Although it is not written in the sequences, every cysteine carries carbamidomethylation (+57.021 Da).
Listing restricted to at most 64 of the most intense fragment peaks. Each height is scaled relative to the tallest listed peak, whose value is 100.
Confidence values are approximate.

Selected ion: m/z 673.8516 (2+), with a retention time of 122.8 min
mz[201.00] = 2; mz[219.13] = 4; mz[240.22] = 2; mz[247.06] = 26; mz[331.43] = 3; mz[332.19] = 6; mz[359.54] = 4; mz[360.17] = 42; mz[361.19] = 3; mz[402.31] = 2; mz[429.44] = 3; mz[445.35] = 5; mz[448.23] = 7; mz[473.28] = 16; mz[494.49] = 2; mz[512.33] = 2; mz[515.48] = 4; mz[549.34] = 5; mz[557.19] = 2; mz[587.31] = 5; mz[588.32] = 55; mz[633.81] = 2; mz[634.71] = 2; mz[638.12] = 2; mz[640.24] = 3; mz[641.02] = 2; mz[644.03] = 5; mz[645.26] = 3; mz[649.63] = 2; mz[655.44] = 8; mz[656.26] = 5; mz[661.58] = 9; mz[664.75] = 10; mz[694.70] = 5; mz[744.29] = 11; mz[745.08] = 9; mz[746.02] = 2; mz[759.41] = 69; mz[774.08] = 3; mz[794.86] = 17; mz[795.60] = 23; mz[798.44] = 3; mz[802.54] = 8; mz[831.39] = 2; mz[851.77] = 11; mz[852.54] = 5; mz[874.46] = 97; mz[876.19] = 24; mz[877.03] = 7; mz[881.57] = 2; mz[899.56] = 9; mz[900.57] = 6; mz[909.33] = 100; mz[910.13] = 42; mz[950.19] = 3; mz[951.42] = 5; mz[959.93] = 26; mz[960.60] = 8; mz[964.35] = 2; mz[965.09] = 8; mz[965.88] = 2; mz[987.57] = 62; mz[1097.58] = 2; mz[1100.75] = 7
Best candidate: [+26.0157]-YGIIDPLTSEGR (90%)
Calculated monoisotopic mass: 1345.6878 Da
Backbone bonds with an ion: 7 of 11
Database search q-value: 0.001
Source protein: UTP--glucose-1-phosphate uridylyltransferase (gtaB, Q05852)
Location: 170-181
Taxon: Bacillus subtilis
Observed mass: 1345.689 Da
Residues whose order the peaks leave open: Y1-G2, P6-L7, E10-R12
Peaks accounted for: 219.13 a2, 247.06 b2, 332.19 a3, 360.17 b3, 361.19 y3, 445.35 a4, 448.23 y4, 473.28 b4, 549.34 y5, 588.32 b5, 664.75 parent-H2O²⁺, 759.41 y7, 798.44 b7, 874.46 y8, 881.57 b8-H2O, 899.56 b8, 900.57 b8 13C, 987.57 y9, 1097.58 b10-H2O, 1100.75 y10

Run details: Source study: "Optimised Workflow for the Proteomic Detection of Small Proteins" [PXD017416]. The sample derives from Bacillus subtilis subsp. subtilis str. 168. Recorded for this sample: strain: 168 trp+; material: cells; extract: trypsin digest; method: LTQ Orbitrap Elite, CID. Peptides were generated by digestion with trypsin. Spectra were acquired by CID fragmentation. Fragments were measured at unit resolution, so match them within 0.5 m/z.